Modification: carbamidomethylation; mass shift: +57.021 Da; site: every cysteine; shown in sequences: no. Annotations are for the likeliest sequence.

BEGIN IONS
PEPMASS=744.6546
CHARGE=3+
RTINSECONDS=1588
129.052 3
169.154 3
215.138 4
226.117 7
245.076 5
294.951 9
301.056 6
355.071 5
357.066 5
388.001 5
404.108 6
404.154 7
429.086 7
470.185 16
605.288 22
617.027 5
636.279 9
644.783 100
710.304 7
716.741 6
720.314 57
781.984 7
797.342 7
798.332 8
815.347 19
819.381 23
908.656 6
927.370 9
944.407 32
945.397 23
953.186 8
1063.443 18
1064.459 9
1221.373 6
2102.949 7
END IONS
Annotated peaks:
m/z 605.29: y_6
m/z 720.31: y_7
m/z 819.38: y_8
m/z 1063.44: y_10
m/z 644.78: y_12^2+
m/z 815.35: b_8
m/z 944.41: b_9
m/z 636.28: y_12-NH3^2+
m/z 797.34: b_8-H2O
m/z 798.33: b_8-NH3
m/z 927.37: b_9-NH3
m/z 226.12: internal PQ
m/z 245.08: internal DE
m/z 470.19: internal EPQD
Peptide: EGTENQGVEPQDEVDGGDTQK 0.90
Chemical formula: C88H138N26O42
Theoretical neutral mass: 2230.9462 Da
Bond coverage: 6 of 20
Protein's organism: Homo sapiens
Observed mass: 2230.942 Da

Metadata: The sample material stems from Homo sapiens. The digesting enzyme was trypsin. Precursors were fragmented using HCD.